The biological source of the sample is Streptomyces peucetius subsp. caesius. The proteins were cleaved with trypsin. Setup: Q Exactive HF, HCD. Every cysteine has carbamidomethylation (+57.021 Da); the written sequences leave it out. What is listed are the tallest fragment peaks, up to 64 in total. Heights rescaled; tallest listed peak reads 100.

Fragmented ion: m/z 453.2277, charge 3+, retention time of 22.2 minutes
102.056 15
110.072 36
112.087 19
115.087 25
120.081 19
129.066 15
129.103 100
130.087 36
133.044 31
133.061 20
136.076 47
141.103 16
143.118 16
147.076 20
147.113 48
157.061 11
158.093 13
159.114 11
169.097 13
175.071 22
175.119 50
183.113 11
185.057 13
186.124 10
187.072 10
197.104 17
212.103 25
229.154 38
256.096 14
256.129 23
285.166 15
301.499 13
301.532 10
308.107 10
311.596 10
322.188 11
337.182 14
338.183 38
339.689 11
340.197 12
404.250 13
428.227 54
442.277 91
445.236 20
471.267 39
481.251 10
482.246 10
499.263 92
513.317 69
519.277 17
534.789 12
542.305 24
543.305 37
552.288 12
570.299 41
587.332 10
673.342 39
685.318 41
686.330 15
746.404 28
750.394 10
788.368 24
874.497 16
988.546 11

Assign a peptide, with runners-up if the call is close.
1. RAAEAADCAGRPL [0.99]

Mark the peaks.
  102.056 imm(E)
  112.087 imm(R-NH3)
  133.044 imm(C(cam))
  229.154 y2
  285.166 internal-AGR
  337.182 y6++
  428.227 b4
  442.277 y4
  471.267 a5
  481.251 b5-H2O
  499.263 b5
  513.317 y5
  542.305 a6
  552.288 b6-H2O
  570.299 b6
  673.342 y6
  685.318 b7
  788.368 y7

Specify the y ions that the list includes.
y2, y4, y5, y6 and y7.

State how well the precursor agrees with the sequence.
The mass error is +3.3 ppm, as the calculated m/z is 453.2262.

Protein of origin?
SalK (OGH68_14355, A0ABY6I6C0), residues 133 to 145.